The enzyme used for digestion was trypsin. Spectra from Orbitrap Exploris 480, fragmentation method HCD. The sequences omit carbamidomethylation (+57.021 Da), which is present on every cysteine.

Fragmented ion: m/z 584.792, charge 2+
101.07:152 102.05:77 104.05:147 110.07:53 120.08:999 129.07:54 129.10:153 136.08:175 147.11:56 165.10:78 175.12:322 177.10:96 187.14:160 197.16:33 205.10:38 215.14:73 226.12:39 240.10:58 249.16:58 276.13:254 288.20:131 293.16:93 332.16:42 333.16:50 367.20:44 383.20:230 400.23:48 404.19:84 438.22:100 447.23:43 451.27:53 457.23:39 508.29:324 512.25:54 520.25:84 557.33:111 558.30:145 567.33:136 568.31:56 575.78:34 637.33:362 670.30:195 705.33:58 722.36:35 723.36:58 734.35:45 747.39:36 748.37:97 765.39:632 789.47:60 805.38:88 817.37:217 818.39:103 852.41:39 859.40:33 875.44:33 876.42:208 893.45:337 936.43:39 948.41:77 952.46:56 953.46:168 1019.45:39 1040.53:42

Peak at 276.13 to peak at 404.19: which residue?
That is a gap of 128.06, so it matches glutamine (Q) (residue mass 128.06).

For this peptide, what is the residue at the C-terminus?
It is arginine (R).

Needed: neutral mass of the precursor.
1167.569 Da. Working: subtract the proton mass 1.00728 from the m/z, then multiply by 2.

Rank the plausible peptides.
1. AGFQQEGYLR, 0.99

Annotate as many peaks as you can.
175.12 y1+ +R
288.20 y2+ +L
451.27 y3+ +Y
508.29 y4+ +G
637.33 y5+ +E
765.39 y6+ +Q
383.20 y6++
893.45 y7+ +Q
447.23 y7++
129.07 b2+ +AG
276.13 b3+ +F
404.19 b4+ +Q
748.37 y6-NH3+
875.44 y7-H2O+
876.42 y7-NH3+
438.22 y7-H2O++
512.25 y8-NH3++
101.07 a2+
575.78 parent-H2O++
177.10 GF-CO internal
205.10 GF internal
333.16 GFQ internal
102.05 imm. E
120.08 imm. F
136.08 imm. Y
Probably co-isolated: FKASNGEAMFSSEGYK, charge 3, m/z 584.93; its peaks: y1+ 147.11, y3+ 367.20, y6+ 670.30, b7+ 734.35, b8+ 805.38, y7+ 817.37, b9+ 936.43, y8+ 948.41, y9+ 1019.45